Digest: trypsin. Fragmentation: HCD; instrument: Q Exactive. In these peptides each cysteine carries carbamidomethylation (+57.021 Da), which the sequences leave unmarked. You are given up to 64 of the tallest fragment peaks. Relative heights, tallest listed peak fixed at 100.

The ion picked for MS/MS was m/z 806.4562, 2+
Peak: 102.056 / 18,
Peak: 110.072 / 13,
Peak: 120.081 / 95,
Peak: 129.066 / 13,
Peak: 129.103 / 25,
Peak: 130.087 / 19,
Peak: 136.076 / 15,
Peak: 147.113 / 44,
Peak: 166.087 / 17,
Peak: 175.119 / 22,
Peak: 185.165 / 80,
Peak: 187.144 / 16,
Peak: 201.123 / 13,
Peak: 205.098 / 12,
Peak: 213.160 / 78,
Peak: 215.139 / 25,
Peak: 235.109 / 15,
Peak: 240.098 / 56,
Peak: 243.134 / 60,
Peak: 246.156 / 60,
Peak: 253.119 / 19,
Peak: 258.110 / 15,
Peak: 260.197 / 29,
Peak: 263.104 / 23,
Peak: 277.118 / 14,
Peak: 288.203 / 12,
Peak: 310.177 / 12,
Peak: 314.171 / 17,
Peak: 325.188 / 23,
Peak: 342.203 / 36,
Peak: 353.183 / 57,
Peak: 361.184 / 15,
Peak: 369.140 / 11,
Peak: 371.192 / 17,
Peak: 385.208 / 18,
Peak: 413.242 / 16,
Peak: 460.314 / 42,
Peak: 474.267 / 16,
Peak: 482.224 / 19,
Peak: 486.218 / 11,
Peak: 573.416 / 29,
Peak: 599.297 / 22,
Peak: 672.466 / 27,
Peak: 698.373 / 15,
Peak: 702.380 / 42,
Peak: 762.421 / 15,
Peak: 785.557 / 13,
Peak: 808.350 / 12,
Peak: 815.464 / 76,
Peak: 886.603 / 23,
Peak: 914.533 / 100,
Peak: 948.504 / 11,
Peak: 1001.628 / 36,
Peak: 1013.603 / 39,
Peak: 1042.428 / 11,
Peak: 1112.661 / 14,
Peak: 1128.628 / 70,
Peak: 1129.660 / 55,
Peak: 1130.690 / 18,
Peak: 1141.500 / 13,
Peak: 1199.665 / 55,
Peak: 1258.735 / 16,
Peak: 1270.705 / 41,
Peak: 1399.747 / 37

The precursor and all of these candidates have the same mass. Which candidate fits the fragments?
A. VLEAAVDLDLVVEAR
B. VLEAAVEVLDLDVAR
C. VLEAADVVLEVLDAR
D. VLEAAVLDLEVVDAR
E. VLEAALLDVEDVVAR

(C)

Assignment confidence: 0.90
Matched peaks:
102.06: immonium E
175.12: y1
185.17: a2
213.16: b2
215.14: int LE-CO
243.13: int LE
246.16: y2
258.11: int AAD
314.17: int LEA
342.20: b3
361.18: y3
385.21: int LEAA
413.24: b4
474.27: y4
698.37: b7
702.38: y6
815.46: y7
914.53: y8
1013.60: y9
1128.63: y10
1199.67: y11
1270.71: y12
1399.75: y13